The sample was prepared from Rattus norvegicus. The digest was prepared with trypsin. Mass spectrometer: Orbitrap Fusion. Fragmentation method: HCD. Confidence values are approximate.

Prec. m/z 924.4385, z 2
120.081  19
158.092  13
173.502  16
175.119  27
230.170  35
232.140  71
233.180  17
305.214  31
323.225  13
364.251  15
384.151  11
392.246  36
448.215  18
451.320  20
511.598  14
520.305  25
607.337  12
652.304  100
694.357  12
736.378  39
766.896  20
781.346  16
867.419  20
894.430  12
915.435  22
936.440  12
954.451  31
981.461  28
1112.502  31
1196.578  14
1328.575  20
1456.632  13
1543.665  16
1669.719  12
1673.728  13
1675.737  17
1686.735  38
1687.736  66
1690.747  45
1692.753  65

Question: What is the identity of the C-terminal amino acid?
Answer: Arginine, symbol R.

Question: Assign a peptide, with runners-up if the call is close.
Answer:
1. (tmtpro)-SQSEMSLEGFSEGR, high, 99%

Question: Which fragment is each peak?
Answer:
Imm-F	120.081
y1-NH3	158.092
y1	175.119
y2	232.140
intact tag	305.214
a1	364.251
b1	392.246
y4	448.215
b2	520.305
b3	607.337
y6	652.304
b4	736.378
y7	781.346
b5	867.419
y8	894.430
parent-H2O²⁺	915.435
b6-H2O	936.440
b6	954.451
y9	981.461
y10	1112.502
b8	1196.578
y12	1328.575
y13	1456.632

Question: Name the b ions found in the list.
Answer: b1, b2, b3, b4, b5, b6 and b8.

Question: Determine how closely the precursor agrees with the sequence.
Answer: The error is -3.6 ppm relative to the theoretical m/z of 924.4419.